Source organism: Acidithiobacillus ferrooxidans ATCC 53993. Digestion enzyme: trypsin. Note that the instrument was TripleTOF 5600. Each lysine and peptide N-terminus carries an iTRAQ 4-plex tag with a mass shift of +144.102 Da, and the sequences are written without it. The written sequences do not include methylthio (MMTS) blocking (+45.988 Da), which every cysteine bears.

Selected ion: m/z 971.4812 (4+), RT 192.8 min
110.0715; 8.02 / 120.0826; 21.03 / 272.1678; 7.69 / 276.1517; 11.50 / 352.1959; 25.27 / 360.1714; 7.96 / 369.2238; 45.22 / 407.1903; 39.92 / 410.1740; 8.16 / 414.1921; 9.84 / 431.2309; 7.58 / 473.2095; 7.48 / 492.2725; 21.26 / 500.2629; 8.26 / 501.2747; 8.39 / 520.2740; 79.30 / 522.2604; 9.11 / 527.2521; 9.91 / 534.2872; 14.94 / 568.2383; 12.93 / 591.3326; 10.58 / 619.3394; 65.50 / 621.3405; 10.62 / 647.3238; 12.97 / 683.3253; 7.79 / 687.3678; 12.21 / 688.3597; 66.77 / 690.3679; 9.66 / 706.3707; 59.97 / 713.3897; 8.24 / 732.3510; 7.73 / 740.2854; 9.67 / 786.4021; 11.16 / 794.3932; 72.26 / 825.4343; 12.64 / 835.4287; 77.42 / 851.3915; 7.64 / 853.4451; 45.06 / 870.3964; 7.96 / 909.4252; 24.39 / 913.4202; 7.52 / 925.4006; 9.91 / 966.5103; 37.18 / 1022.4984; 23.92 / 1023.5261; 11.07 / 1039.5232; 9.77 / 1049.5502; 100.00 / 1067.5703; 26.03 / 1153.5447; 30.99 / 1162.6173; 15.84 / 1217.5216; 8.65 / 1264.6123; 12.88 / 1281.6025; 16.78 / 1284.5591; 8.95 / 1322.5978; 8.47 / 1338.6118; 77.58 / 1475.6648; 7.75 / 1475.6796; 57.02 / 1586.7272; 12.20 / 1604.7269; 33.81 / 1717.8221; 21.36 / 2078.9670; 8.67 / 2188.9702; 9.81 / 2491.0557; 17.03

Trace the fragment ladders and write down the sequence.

Precursor m/z = 971.4812, charge = 4+, neutral mass = 3881.896 Da.

With water plus a proton (19.018) as the starting point, the y ladder from the C-terminus reads:
y2 272.1678: +253.1500 = perhaps P + R (order unknown)
y3 369.2238: +97.0560 = P
y4 500.2629: +131.0391 = M
y5 647.3238: +147.0609 = F
y6 794.3932: +147.0694 = F
y7 909.4252: +115.0320 = D
y8 1022.4984: +113.0732 = L/I
y9 1153.5447: +131.0463 = M
y10 1281.6025: +128.0578 = Q
y11 1338.6118: +57.0093 = G
y12 1475.6796: +137.0678 = H
y13 1604.7269: +129.0473 = E
y14 1717.8221: +113.0952 = L/I
Difference between MH+ and the last y ion: 2165.08 = a gap, not read here

Stepping through the b ions from the N-terminus, beginning from a proton (1.007):
b1 276.1517: +275.1444 = M with the terminal +144.10
b2 407.1903: +131.0386 = M
b3 520.2740: +113.0837 = L/I
b4 619.3394: +99.0654 = V
b5 706.3707: +87.0313 = S
b6 853.4451: +147.0744 = F
b7 966.5103: +113.0652 = L/I
b8 1067.5703: +101.0600 = T

Given the precursor mass, the b ion at 1067.5703 and the y ion at 1717.8221 break bonds that are 1098.52 apart: a gap, not read here

What the steps support is MMLVSFLT[1098.52]LEHGQMLDFFMP[253.1500]; they leave the rest open. Mass does not tell L from I, so L stands for either.

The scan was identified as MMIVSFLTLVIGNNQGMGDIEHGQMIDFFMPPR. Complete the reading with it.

- LVIGNNQGMGD: calculated 1098.513, observed 1098.52
- PR: calculated 253.154, observed 253.1500
Whole peptide: calculated 3881.892 Da, measured 3881.896.

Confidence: confident, 99%
Assigned peaks: y2+ at 272.1678 | y3+ at 369.2238 | y4+ at 500.2629 | y5+ at 647.3238 | y6+ at 794.3932 | y7+ at 909.4252 | y8+ at 1022.4984 | y9+ at 1153.5447 | y10+ at 1281.6025 | y11+ at 1338.6118 | y12+ at 1475.6796 | y13+ at 1604.7269 | y14+ at 1717.8221 | y21++ at 1217.5216 | y22+ at 2491.0557 | b1+ at 276.1517 | b2+ at 407.1903 | b3+ at 520.2740 | b4+ at 619.3394 | b5+ at 706.3707 | b6+ at 853.4451 | b7+ at 966.5103 | b8+ at 1067.5703 | y3-NH3+ at 352.1959 | y13-H2O+ at 1586.7272 | y19-NH3+ at 2188.9702 | b5-H2O+ at 688.3597 | b6-H2O+ at 835.4287 | b8-H2O+ at 1049.5502 | b22-NH3++ at 1264.6123 | a3+ at 492.2725 | int. MIVS at 431.2309 | immonium H at 110.0715 | immonium F at 120.0826